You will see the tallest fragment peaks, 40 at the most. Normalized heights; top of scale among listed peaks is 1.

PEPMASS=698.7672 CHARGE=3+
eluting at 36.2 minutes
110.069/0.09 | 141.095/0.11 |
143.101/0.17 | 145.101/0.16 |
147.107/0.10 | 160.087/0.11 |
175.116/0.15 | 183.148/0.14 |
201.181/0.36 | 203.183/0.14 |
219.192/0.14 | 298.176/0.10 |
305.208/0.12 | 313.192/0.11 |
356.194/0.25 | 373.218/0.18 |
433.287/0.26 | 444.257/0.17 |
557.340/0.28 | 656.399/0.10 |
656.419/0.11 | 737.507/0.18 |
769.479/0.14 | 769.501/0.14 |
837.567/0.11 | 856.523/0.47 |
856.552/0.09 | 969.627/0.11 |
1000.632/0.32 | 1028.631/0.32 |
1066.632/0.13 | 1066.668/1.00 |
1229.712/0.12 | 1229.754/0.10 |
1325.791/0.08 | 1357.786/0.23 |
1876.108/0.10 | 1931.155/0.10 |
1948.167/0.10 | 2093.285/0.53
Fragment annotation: 175.12 y1 | 373.22 y3 | 444.26 y4 | 557.34 y5 | 656.40 y6 | 769.50 y7 | 856.52 y8 | 969.63 y9 | 1066.67 y10 | 1229.71 y11 | 1357.79 y12 | 737.51 b1 | 433.29 b2++ | 1028.63 b3 | 1325.79 b6 | 769.48 b8++ | 356.19 y3-NH3 | 837.57 a2 | 1000.63 a3 | 298.18 internal-PIS
Matches:
* [iTRAQ8plex]-K[iTRAQ8plex]QYPISLVLAPTR (very strong)
Chemical formula: C83[13C]14H164N24[15N]2O24 | Calculated mass: 2093.2822 Da | Precursor mass error: -1.2 ppm | Matched intensity: 61% | Backbone bonds with an ion: 11 of 12 | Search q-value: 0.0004 | Observed mass: 2093.280 Da

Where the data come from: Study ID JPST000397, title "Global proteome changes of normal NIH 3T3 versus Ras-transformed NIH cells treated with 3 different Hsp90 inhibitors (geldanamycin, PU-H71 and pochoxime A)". Sample source (organism): Mus musculus. Cell pellets after 24 h inhibitor or DMSO treatment; tryptic digestion, iTRAQ 8-plex labelling, peptide fractionation, LC-MS/MS on TripleTOF 5600, quantification with ProteinPilot. Sample details: material: cultured fibroblast cells; time: 24 h treatment; medium: DMEM with 10% fetal bovine serum; mixed in run: normal NIH-3T3 and Ras-transformed NIH-3T3 cells treated with vehicle (DMSO), geldanamycin, PU-H71 or pochoxime A. The digesting enzyme was trypsin. The mass spectrometer used for acquisition was TripleTOF 5600.